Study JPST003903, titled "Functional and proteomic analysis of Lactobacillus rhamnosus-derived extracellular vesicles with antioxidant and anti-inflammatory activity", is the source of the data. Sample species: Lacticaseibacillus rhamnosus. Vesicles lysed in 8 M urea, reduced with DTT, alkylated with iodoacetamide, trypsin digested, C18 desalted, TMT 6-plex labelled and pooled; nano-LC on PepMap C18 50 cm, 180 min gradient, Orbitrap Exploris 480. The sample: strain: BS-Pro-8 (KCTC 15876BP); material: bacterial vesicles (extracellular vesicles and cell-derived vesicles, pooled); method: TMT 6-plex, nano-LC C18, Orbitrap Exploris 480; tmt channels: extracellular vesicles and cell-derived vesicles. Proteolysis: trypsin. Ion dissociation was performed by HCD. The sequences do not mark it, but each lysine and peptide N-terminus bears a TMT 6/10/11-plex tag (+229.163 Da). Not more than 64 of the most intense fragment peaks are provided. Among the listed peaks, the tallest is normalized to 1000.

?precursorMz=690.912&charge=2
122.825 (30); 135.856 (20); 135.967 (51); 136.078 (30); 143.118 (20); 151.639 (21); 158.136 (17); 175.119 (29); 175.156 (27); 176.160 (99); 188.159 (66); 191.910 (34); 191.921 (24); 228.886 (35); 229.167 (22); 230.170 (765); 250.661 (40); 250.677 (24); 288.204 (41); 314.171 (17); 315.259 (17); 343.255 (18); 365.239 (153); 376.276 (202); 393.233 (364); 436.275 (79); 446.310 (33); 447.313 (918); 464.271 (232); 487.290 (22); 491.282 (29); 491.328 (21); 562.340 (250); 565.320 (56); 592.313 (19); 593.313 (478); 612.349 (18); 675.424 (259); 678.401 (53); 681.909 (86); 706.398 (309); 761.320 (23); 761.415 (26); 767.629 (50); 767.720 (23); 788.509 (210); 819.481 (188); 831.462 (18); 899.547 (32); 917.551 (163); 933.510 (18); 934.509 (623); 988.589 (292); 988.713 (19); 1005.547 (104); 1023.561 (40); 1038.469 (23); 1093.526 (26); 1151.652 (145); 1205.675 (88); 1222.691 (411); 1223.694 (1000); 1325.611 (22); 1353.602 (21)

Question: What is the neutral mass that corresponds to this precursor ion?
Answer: Take the m/z, subtract 1.00728, multiply what remains by 2, and you get 1379.809 Da.

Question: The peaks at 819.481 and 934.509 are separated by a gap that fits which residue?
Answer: The peaks are 115.028 apart, matching aspartate (D) with residue mass 115.027.

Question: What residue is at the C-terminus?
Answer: K = lysine.

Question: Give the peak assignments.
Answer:
mz,ion
447.313,y2
230.170,whole tag
934.509,b6
593.313,b3
393.233,b1
706.398,b4
988.589,y7
675.424,y4
562.340,y3
464.271,b2
788.509,y5
376.276,y1
819.481,b5
917.551,y6
365.239,a1
1005.547,b7
681.909,prec-H2O^2
436.275,a2
565.320,a3
678.401,a4
899.547,y6-H2O
136.078,imm. Y
314.171,internal AEI

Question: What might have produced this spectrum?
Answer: YAEIIDAK
Probability correct: 99%
Other possibilities: none